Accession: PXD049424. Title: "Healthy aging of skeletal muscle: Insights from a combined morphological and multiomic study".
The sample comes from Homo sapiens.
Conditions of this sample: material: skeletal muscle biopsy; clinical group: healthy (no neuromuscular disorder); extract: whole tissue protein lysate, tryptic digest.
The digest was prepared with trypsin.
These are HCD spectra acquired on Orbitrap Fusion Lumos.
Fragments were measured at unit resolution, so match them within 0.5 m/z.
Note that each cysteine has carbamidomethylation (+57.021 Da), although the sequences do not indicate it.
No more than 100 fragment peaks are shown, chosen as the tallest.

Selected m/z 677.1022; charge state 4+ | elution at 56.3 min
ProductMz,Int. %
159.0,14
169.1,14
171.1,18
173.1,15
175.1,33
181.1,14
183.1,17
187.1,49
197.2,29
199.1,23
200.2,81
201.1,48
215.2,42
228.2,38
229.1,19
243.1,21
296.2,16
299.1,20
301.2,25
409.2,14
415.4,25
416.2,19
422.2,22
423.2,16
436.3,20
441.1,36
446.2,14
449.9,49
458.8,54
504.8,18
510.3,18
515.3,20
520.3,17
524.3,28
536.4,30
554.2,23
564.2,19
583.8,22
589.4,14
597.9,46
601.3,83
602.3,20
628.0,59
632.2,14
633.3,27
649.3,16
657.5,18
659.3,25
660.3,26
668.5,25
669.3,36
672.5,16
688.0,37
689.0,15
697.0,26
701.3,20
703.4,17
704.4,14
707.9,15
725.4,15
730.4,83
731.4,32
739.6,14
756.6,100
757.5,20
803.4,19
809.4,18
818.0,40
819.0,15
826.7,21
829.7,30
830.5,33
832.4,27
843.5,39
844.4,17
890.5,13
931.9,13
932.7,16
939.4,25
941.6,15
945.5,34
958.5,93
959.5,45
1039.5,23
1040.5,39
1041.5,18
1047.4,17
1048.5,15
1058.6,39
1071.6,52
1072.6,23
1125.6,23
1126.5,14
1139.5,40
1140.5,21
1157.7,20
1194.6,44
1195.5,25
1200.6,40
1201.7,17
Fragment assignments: y_1 = 175.1 | y_3 = 416.2 | y_5 = 601.3 | y_5++ = 301.2 | y_6 = 730.4 | y_7 = 843.5 | y_7++ = 422.2 | y_8 = 958.5 | y_9 = 1071.6 | y_10 = 1200.6 | y_11++ = 657.5 | y_12++ = 707.9 | y_13++ = 756.6 | y_17+++ = 669.3 | b_2 = 228.2 | b_3 = 299.1 | b_4 = 436.3 | b_5 = 564.2 | b_6 = 701.3 | b_7++ = 415.4 | b_8++ = 458.8 | b_9 = 1047.4 | b_9++ = 524.3 | b_10 = 1194.6 | b_10++ = 597.9 | b_12++ = 697.0 | b_14++ = 818.0 | b_16++ = 931.9 | b_12-H2O++ = 688.0 | a_2 = 200.2 | y_5 iso1 = 602.3 | y_6 iso1 = 731.4 | y_7 iso1 = 844.4 | y_8 iso1 = 959.5 | y_9 iso1 = 1072.6 | b_10 iso1 = 1195.5 | y_10 iso1 = 1201.7
Leading candidate: NLAHQHQSMFPTLEIDIEGQLKR
How sure: 99%
Other contenders: nothing close
Modified residues: none
Molecular formula: C118H189N35O36S
Precursor error: +1.5 ppm
Protein's organism: Homo sapiens